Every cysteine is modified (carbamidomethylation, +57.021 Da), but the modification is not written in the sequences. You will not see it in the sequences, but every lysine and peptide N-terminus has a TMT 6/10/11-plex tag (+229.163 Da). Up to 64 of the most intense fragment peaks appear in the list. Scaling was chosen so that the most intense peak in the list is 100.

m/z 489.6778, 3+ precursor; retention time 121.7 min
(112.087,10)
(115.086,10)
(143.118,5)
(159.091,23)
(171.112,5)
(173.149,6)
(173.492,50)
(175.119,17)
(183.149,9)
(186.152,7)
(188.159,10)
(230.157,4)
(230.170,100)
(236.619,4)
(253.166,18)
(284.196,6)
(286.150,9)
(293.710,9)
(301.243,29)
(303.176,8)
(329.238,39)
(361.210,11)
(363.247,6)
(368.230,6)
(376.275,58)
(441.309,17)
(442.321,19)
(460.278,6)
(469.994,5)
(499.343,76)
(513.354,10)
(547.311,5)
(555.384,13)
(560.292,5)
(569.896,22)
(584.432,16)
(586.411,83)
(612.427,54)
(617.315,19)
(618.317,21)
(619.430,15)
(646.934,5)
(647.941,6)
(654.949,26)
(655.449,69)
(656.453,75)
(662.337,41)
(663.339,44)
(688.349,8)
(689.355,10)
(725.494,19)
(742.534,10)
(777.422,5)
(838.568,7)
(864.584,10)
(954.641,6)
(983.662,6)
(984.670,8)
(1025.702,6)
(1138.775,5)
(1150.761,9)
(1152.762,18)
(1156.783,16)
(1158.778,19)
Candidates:
1. VIGILRPLK, very high, 99%
Modified residues: only the fixed ones
Calculated mass: 1466.0114 Da
Precursor error: +0.1 ppm
Intensity explained: 46%
Backbone bonds with an ion: 6 of 8
Observed mass: 1466.012 Da
What each peak is: 112.087 = immonium R-NH3; 230.170 = intact tag; 284.196 = internal IGI; 293.710 = y3²⁺; 301.243 = a1; 329.238 = b1; 363.247 = y4-NH3²⁺; 376.275 = y1; 441.309 = b6²⁺; 442.321 = b2; 499.343 = b3; 513.354 = y7²⁺; 569.896 = y8²⁺; 584.432 = a4; 586.411 = y3; 612.427 = b4; 838.568 = y5-NH3; 864.584 = b6-NH3; 1025.702 = y7; 1138.775 = y8
Looks chimeric with: MVSDIAGAWQR [z=3] - 175.119 = y1; 303.176 = y2; 460.278 = b2; 547.311 = b3; 560.292 = y4; 617.315 = y5; 662.337 = b4; 688.349 = y6

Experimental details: Source organism: Sus scrofa domesticus. Experimental condition: strain: Large White; material: myocardial tissue. Protease used: trypsin. Instrument: Orbitrap Fusion, HCD.